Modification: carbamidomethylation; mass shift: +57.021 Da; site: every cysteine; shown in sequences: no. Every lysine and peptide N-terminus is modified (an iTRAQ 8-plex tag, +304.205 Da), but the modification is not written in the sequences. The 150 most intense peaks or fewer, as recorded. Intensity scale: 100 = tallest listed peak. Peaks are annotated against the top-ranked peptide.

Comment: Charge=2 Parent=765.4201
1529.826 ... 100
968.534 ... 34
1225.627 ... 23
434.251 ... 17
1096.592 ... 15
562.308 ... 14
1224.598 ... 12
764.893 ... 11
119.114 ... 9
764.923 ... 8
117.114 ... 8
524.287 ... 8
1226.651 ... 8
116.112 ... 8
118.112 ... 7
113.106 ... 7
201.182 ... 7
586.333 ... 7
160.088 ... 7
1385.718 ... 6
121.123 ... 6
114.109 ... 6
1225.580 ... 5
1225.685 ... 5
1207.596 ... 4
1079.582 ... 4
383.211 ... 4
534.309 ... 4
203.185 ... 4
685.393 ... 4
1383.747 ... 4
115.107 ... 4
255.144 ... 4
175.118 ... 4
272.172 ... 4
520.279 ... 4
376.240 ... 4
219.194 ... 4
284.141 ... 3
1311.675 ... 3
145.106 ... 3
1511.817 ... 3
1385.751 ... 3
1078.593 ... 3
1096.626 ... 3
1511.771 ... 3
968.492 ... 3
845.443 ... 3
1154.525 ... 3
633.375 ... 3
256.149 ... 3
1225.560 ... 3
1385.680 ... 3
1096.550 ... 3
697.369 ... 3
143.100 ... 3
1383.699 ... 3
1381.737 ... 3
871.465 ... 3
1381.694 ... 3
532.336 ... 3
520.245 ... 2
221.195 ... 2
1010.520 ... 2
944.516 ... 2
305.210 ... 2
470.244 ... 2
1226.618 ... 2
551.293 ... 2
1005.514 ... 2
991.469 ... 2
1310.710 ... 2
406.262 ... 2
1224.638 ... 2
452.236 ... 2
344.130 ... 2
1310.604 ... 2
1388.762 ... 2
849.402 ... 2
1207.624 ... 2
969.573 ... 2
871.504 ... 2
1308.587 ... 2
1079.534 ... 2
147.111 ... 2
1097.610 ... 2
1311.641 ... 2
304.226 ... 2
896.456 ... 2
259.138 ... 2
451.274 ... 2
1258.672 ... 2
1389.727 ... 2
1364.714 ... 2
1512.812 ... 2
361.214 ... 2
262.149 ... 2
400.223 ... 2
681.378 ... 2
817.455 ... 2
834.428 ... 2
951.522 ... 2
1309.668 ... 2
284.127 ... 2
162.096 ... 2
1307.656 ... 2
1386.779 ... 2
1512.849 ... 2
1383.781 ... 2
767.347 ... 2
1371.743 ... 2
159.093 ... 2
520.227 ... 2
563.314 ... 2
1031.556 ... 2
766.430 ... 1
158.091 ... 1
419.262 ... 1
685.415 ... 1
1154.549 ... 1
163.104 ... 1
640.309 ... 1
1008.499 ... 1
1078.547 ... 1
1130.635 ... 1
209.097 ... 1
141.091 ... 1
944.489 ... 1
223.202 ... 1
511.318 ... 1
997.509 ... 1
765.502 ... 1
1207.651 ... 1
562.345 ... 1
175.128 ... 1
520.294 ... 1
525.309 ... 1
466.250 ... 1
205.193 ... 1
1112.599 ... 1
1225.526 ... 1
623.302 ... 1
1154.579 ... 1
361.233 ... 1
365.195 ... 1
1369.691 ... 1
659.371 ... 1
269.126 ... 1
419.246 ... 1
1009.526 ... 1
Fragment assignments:
| m/z | ion |
|---|---|
| 175.118 | y1 +R |
| 272.172 | y2 +P |
| 400.223 | y3 +Q |
| 586.333 | y5 +SV |
| 685.393 | y6 +V |
| 871.465 | y7 +W |
| 968.534 | y8 +P |
| 1096.592 | y9 +Q |
| 434.251 | b1 +E |
| 562.308 | b2 +Q |
| 659.371 | b3 +P |
| 845.443 | b4 +W |
| 944.516 | b5 +V |
| 1031.556 | b6 +S |
| 1258.672 | b8 +VQ |
| 158.091 | y1-NH3 |
| 255.144 | y2-NH3 |
| 383.211 | y3-NH3 |
| 951.522 | y8-NH3 |
| 1078.593 | y9-H2O |
| 1079.582 | y9-NH3 |
| 1112.599 | b7-H2O |
| 406.262 | a1 |
| 534.309 | a2 |
| 1529.826 | prec |
| 697.369 | int PWVSVQ |
| 159.093 | immonium W |
| 305.210 | tag ion |
| 113.106 | tag reporter |
| 114.109 | tag reporter |
| 115.107 | tag reporter |
| 116.112 | tag reporter |
| 117.114 | tag reporter |
| 118.112 | tag reporter |
| 119.114 | tag reporter |
| 121.123 | tag reporter |
| 563.314 | b2 13C |
Putative peptide: EQPWVSVQPR
Est. probability: 0.99
Modified residues: only the fixed ones; Formula: C62[13C]7H108N19[15N]O19; Calculated monoisotopic mass: 1528.8305 Da; Mass error: -3.2 ppm; Explained intensity: 50%; Organism: Mus musculus; Order not fixed by the main ion series: none

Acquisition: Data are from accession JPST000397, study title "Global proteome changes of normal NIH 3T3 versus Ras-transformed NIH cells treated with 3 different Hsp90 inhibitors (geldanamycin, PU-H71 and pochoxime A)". Sample: Mus musculus. Sample conditions: material: cultured fibroblast cells; time: 24 h treatment; medium: DMEM with 10% fetal bovine serum; mixed in run: normal NIH-3T3 and Ras-transformed NIH-3T3 cells treated with vehicle (DMSO), geldanamycin, PU-H71 or pochoxime A. The sample was digested using trypsin. Instrument: TripleTOF 5600.